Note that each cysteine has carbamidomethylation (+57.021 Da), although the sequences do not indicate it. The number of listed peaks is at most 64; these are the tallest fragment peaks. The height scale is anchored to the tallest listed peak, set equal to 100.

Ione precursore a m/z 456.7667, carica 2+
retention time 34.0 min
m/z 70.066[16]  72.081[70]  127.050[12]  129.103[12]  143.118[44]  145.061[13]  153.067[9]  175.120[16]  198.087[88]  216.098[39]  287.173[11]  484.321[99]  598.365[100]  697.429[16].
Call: GSAVNPVLR (confidence 0.99)
Mods: none | Formula: C39H69N13O12 | Calculated mass: 911.5189 Da | Measured neutral mass: 911.519 Da
Assignments: 70.066 [immonium P], 72.081 [immonium V], 127.050 [b2-H2O], 145.061 [b2], 175.120 [y1], 198.087 [b3-H2O], 216.098 [b3], 484.321 [y4], 598.365 [y5], 697.429 [y6]

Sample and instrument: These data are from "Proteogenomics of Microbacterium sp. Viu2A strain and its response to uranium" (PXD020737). Material from Microbacterium sp. was analysed. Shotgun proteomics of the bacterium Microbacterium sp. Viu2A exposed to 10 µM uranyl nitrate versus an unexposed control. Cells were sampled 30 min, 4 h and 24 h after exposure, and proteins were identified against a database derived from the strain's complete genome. Recorded for this sample: strain: Viu2A. Proteins were cut into peptides with trypsin. For these measurements the instrument was Q Exactive HF.